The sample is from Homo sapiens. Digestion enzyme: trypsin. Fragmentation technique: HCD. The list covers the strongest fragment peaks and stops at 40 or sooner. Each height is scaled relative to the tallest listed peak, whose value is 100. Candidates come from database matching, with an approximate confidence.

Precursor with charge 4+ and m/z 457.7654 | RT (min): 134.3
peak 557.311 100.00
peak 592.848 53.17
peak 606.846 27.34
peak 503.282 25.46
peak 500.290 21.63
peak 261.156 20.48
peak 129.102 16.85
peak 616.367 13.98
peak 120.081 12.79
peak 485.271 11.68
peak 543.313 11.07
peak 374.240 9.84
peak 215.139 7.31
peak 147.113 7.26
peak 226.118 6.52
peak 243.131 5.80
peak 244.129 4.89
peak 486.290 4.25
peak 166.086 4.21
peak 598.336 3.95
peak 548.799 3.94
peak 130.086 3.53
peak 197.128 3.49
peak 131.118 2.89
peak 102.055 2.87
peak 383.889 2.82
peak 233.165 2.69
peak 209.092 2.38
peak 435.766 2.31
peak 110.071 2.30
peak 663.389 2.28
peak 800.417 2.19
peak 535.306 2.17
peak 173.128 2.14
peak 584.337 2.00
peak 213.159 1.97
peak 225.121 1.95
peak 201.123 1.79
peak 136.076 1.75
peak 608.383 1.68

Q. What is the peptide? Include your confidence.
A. FIRPRSLENVLEINK
Confidence: very strong, 99%

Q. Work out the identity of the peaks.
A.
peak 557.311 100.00 [b9^2+]
peak 592.848 53.17 [none]
peak 606.846 27.34 [b10^2+]
peak 503.282 25.46 [y4]
peak 500.290 21.63 [b8^2+]
peak 261.156 20.48 [none]
peak 129.102 16.85 [y1-H2O]
peak 616.367 13.98 [y5]
peak 120.081 12.79 [imm F]
peak 485.271 11.68 [y4-H2O]
peak 543.313 11.07 [none]
peak 374.240 9.84 [y3]
peak 215.139 7.31 [int(LE-CO)]
peak 147.113 7.26 [y1]
peak 226.118 6.52 [none]
peak 243.131 5.80 [int(LE)]
peak 244.129 4.89 [y2-NH3]
peak 486.290 4.25 [none]
peak 166.086 4.21 [none]
peak 598.336 3.95 [b10-NH3^2+]
peak 548.799 3.94 [b9-NH3^2+]
peak 130.086 3.53 [y1-NH3]
peak 197.128 3.49 [none]
peak 131.118 2.89 [none]
peak 102.055 2.87 [imm E]
peak 383.889 2.82 [none]
peak 233.165 2.69 [a2]
peak 209.092 2.38 [none]
peak 435.766 2.31 [b7^2+]
peak 110.071 2.30 [none]
peak 663.389 2.28 [b11^2+]
peak 800.417 2.19 [none]
peak 535.306 2.17 [none]
peak 173.128 2.14 [int(SL-CO)]
peak 584.337 2.00 [none]
peak 213.159 1.97 [int(VL)]
peak 225.121 1.95 [int(LE-H2O)]
peak 201.123 1.79 [int(SL)]
peak 136.076 1.75 [none]
peak 608.383 1.68 [none]

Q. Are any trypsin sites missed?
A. The chain stayed uncut after R5, which makes 1.